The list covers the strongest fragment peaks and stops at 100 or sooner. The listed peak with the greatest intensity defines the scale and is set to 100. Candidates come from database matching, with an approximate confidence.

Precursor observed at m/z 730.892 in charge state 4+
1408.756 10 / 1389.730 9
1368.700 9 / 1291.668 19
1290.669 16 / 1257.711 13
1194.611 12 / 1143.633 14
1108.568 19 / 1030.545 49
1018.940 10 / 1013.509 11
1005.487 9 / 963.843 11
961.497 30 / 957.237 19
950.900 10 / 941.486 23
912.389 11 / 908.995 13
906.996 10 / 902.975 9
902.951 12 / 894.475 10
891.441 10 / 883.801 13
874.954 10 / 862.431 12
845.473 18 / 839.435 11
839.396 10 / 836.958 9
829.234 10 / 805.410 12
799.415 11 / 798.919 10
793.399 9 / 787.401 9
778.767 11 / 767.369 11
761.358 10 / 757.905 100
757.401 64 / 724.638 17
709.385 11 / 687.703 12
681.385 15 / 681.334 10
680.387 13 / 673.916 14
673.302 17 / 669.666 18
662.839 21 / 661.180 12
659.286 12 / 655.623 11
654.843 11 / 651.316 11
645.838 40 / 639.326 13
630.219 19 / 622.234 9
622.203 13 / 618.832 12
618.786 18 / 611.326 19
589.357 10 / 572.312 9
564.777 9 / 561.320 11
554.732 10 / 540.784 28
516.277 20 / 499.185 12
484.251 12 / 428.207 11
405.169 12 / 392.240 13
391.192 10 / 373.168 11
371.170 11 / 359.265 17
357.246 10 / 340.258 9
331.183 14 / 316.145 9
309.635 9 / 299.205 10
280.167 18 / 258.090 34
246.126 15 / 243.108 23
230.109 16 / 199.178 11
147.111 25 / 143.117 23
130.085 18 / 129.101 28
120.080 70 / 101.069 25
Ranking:
* GLYGIKDDVFLSVPC[Carbamidomethyl]ILGQNGISDLVK	very strong
PTMs: carbamidomethylation on C15
Chemical formula: C132H214N32O40S
Calculated monoisotopic mass: 2919.5416 Da
Intensity explained: 43%
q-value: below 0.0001
Observed mass: 2919.539 Da
Marked peaks: {"757.91": "y14^2 M+1", "120.08": "imm. F", "757.40": "y14^2", "1030.55": "y10", "645.84": "b12-H2O^2", "961.50": "b9", "129.10": "y1-H2O", "147.11": "y1", "101.07": "imm. Q", "143.12": "a2", "1291.67": "b12-NH3", "611.33": "b11^2", "1108.57": "b10", "845.47": "y8", "130.09": "y1-NH3", "359.27": "y3", "1290.67": "b12-H2O", "1143.63": "y11", "862.43": "b8", "1013.51": "y10-NH3", "561.32": "y5", "654.84": "b12^2", "371.17": "int PC[Carbamidomethyl]I", "373.17": "int GISD", "391.19": "b4", "907.00": "y17^2", "299.21": "int GIK", "1389.73": "b13-H2O", "572.31": "y11^2"}

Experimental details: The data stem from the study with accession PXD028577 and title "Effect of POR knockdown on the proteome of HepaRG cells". The origin of the sample is Homo sapiens. Recorded for this sample: strain: HepaRG; material: differentiated HepaRG cells; genotype: vector control. Peptides were produced with trypsin as the protease. What were the spectra measured on? 6550 iFunnel Q-TOF LC/MS.